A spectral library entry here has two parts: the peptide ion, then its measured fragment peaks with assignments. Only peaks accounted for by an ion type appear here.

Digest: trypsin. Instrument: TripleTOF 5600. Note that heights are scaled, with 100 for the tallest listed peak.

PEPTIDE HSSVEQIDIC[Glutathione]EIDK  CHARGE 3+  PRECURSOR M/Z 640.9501
1920.844,"100" <precursor>;1253.553,"9" <y8>;1140.453,"31" <y7>;1025.432,"8" <y6>;
912.337,"17" <y5>;896.404,"49" <b8>;781.384,"16" <b7>;668.299,"96" <b6>;
650.293,"16" <b6-H2O>;637.192,"8" <internal DIC[Glutathione]>;540.244,"63" <b5>;522.238,"11" <b5-H2O>;
504.260,"11" <y4>;411.203,"42" <b4>;393.189,"22" <b4-H2O>;383.203,"10" <a4>;
334.659,"7" <b6++>;312.130,"9" <b3>;294.119,"10" <b3-H2O>;262.140,"26" <y2>;
258.108,"7" <internal EQ>;229.120,"12" <internal VE>;225.099,"32" <b2>;207.089,"10" <b2-H2O>;
201.122,"10" <internal VE-CO>;147.113,"9" <y1>;129.103,"8" <y1-H2O>;110.073,"29" <immonium H>
Posterior probability: 0.90